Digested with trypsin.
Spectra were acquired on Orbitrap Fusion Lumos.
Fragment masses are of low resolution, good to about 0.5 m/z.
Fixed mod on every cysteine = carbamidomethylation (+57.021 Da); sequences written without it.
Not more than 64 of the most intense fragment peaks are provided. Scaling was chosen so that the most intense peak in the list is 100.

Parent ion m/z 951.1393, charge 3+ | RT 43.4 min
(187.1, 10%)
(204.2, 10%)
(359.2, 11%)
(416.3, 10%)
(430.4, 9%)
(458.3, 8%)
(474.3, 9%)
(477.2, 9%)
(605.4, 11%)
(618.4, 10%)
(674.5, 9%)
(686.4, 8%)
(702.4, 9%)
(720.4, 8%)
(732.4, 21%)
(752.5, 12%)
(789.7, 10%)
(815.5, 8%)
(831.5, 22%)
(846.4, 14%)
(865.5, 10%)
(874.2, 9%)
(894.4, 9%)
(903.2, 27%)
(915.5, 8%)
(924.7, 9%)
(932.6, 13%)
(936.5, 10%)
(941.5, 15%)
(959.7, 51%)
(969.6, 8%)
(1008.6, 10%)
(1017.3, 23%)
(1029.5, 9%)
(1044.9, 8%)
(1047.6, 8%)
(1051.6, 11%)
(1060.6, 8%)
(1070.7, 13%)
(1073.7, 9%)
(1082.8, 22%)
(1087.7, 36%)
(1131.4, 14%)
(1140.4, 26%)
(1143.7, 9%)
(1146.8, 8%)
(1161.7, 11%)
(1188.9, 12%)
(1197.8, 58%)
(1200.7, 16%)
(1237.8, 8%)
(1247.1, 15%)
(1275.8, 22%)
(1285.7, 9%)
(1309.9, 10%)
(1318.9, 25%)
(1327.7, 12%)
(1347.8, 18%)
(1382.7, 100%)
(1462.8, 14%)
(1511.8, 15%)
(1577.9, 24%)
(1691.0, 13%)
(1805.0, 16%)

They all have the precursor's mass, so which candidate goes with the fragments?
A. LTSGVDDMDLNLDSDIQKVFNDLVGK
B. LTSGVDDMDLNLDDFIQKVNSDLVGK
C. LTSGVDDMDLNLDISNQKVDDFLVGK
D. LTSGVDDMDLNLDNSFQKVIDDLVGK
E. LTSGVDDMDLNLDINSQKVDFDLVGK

Pick B, LTSGVDDMDLNLDDFIQKVNSDLVGK. The b and y ion matches total 21 for A, 29 for B, 23 for C, 22 for D and 24 for E.

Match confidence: very strong
Peak labels:
1197.8: y21 2+
959.7: y17 2+ or y9
1087.7: y10
903.2: y16 2+
1140.4: y20 2+
1577.9: y14
1017.3: y18 2+
1082.8: y19 2+
1275.8: y23 2+
831.5: y8
732.4: y7
1347.8: y12
1200.7: y11
1805.0: y16
1247.1: y22 2+
941.5: y9-H2O
1462.8: y13
846.4: y15 2+
1691.0: y15
1070.7: y10-NH3
1051.6: b19-H2O 2+
359.2: b4
204.2: y2
618.4: y6
187.1: y2-NH3 or a2
789.7: y14 2+
416.3: y4
1029.5: b10-H2O
674.5: y12 2+
1073.7: y19-H2O 2+
1060.6: b19 2+
686.4: b13-H2O 2+
458.3: b5
1047.6: b10